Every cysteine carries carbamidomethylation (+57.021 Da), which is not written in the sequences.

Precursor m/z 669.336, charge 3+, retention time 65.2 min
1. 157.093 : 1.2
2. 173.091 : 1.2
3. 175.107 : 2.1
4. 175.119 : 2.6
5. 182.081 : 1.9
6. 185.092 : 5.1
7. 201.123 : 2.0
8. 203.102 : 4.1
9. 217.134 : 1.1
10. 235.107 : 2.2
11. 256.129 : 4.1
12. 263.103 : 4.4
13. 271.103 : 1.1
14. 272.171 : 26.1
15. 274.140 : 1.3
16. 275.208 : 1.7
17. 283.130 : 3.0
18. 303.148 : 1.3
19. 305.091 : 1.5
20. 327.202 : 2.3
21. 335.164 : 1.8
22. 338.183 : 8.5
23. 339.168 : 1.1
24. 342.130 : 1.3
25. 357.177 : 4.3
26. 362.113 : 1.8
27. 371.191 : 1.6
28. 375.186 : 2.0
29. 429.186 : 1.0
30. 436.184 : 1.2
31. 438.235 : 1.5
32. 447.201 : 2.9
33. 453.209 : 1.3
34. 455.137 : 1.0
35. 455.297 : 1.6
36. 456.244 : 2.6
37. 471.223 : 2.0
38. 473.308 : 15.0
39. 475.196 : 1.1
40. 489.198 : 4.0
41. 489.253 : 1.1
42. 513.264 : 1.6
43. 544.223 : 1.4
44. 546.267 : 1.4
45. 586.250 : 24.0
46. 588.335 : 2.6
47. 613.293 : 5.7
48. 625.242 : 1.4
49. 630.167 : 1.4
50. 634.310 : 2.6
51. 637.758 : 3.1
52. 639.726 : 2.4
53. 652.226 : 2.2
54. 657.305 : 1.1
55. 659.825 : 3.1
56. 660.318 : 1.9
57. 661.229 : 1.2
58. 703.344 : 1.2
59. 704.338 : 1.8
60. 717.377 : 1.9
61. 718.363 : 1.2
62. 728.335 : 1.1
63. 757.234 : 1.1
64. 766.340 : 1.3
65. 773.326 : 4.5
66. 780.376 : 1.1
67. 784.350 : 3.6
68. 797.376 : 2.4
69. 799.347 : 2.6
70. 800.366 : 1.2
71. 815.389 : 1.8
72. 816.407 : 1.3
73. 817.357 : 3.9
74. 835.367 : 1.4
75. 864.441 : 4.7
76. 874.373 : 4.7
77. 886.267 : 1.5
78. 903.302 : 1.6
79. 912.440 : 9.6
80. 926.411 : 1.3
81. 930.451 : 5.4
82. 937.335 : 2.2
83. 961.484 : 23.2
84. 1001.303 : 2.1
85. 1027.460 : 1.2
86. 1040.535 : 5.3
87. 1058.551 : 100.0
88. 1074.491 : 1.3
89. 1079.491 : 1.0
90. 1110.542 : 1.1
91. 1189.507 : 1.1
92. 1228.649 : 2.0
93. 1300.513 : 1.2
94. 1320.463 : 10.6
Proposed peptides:
  TTATVGSCGIPPFEDPTKK (0.99)
Molecular formula: C87H140N22O30S
Bonds covered: 12 of 18
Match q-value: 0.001
From protein: Uncharacterized protein (g.13270, A0A1B6F1L2)
Residues: 26-44
Neutral mass: 2004.986 Da
Order not shown by the fragments: V5-C8, P16-T17
Labelled peaks: 173.09 = int(TA), 175.11 = a2, 185.09 = b2-H2O, 201.12 = int(TV), 203.10 = b2, 256.13 = b3-H2O, 274.14 = b3, 275.21 = y2, 305.09 = int(GSC), 327.20 = int(PTK), 342.13 = int(EDP), 357.18 = b4-H2O, 362.11 = int(GSCG), 375.19 = b4, 455.30 = y4-H2O, 456.24 = b5-H2O, 471.22 = int(PPFE), 473.31 = y4, 489.20 = int(PFED), 513.26 = b6-H2O, 586.25 = int(PPFED), 588.34 = y5, 717.38 = y6, 816.41 = y15++, 817.36 = b9-H2O, 835.37 = b9, 864.44 = y7, 930.45 = b18++, 1040.54 = y9-H2O, 1058.55 = y9, 1228.65 = y11

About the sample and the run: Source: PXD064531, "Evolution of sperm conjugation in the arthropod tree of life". The sample: organism: Cuerna striata; material: spermatostyles (pooled from several males); extract: SDS-PAGE gel slice, in-gel tryptic digest; fraction: gel slice 4. Cleaved with trypsin. Data were collected on Orbitrap Fusion Lumos.